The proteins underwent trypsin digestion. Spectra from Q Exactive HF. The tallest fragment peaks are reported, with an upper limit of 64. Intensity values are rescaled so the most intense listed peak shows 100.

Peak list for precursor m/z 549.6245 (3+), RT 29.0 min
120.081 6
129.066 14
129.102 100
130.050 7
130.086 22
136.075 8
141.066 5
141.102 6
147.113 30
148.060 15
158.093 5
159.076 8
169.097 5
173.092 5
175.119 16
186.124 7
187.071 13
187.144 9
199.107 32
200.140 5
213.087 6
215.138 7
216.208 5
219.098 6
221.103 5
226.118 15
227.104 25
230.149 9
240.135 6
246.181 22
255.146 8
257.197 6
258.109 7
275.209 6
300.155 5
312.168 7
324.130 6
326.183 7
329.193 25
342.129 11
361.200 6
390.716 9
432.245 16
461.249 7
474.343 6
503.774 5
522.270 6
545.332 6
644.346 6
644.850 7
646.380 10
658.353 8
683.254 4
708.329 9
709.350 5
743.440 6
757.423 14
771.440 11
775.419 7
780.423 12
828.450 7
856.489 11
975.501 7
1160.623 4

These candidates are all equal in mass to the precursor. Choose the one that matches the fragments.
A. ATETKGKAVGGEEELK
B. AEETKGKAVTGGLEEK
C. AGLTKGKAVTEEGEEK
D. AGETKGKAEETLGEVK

Choice D (AGETKGKAEETLGEVK). The b and y ions that match come to 2 for A, 1 for B, 2 for C and 10 for D.

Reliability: 99%
Fragment matches:
ion	m/z
b2	129.066
y1-H2O	129.102
y1-NH3	130.086
y1	147.113
y2	246.181
b3	258.109
int. LGE	300.155
y4	432.245
y5	545.332
y6	646.380
y7	775.419
y9	975.501
y11	1160.623
Likely interfering peptide: SRVVTVEGPR, charge 2, m/z 550.31; its peaks: y1 175.119, y3 329.193, y6 658.353, y7 757.423, b7 771.440, y8 856.489